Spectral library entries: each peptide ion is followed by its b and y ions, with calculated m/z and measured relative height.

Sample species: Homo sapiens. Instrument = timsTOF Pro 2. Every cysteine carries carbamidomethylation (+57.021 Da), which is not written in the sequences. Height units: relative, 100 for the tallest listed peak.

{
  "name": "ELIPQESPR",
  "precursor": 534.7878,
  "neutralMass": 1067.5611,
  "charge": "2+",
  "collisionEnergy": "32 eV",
  "productMz": [243.134, 272.172, 359.204, 488.246, 616.305, 713.358, 826.442, 894.457, 939.526],
  "intensity": [32, 24, 35, 33, 71, 100, 31, 29, 20],
  "annotation": ["b2", "y2", "y3", "y4", "y5", "y6", "y7", "b8", "y8"]
}

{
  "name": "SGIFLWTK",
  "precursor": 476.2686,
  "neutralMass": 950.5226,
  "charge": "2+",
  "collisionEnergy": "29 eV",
  "productMz": [248.160, 258.145, 434.240, 547.324, 694.392, 807.476, 864.498],
  "intensity": [56, 93, 87, 86, 100, 84, 68],
  "annotation": ["y2", "b3", "y3", "y4", "y5", "y6", "y7"]
}

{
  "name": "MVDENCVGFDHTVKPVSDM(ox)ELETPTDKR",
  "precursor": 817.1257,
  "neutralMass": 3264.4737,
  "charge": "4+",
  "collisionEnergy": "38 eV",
  "productMz": [231.116, 303.214, 346.143, 475.186, 616.341, 703.279, 717.389, 749.259, 816.861, 817.391, 846.432, 848.328, 881.438, 930.972, 1052.418],
  "intensity": [83, 82, 60, 86, 73, 74, 80, 69, 84, 100, 67, 37, 90, 36, 64],
  "annotation": ["b2", "y2", "b3", "b4", "y5", "b12++", "y6", "b6", "b14++", "y14++", "y7", "b7", "y15++", "y16++", "b9"]
}

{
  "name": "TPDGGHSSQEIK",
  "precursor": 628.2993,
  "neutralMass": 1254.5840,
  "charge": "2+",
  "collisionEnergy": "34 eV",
  "productMz": [314.135, 691.362, 942.464, 1057.491, 1154.544],
  "intensity": [100, 44, 71, 52, 31],
  "annotation": ["b3", "y6", "y9", "y10", "y11"]
}

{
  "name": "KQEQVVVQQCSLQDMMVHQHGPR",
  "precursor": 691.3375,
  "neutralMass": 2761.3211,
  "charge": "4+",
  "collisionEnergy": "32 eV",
  "productMz": [257.161, 329.193, 466.252, 514.262, 594.311, 613.330, 668.306, 712.399, 731.370, 768.364, 811.467, 848.379, 912.409, 939.526, 1207.546],
  "intensity": [24, 53, 48, 43, 43, 39, 53, 60, 47, 44, 37, 39, 100, 32, 19],
  "annotation": ["b2", "y3", "y4", "b4", "y5", "b5", "y11++", "b6", "y6", "y13++", "b7", "y14++", "y15++", "b8", "y10"]
}

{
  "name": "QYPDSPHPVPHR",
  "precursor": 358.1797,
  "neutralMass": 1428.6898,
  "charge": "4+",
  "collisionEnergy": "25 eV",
  "productMz": [371.709, 409.231, 605.352, 742.411, 839.464],
  "intensity": [23, 100, 73, 64, 67],
  "annotation": ["y6++", "y3", "y5", "y6", "y7"]
}

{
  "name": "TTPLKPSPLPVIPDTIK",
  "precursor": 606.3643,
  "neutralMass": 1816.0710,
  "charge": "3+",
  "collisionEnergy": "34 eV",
  "productMz": [300.155, 413.239, 441.768, 468.282, 476.271, 573.324, 638.387, 638.879, 686.408, 725.419, 759.469, 785.477, 807.995, 882.529, 935.556, 995.614, 1092.666, 1276.751],
  "intensity": [69, 55, 89, 67, 80, 100, 29, 72, 73, 57, 62, 91, 58, 66, 47, 12, 38, 34],
  "annotation": ["b3", "b4", "y8++", "b9++", "y4", "y5", "b6", "y12++", "y6", "b7", "y14++", "y7", "y15++", "y8", "b9", "y9", "y10", "y12"]
}

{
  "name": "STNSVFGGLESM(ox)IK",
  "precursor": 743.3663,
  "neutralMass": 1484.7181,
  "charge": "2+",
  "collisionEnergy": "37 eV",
  "productMz": [260.197, 303.130, 390.162, 489.230, 494.264, 623.307, 736.391, 793.412, 850.434, 863.426, 997.502, 1096.571, 1183.603, 1226.536],
  "intensity": [99, 80, 46, 88, 25, 59, 44, 100, 69, 54, 67, 44, 46, 54],
  "annotation": ["y2", "b3", "b4", "b5", "y4", "y5", "y6", "y7", "y8", "b9", "y9", "y10", "y11", "b12"]
}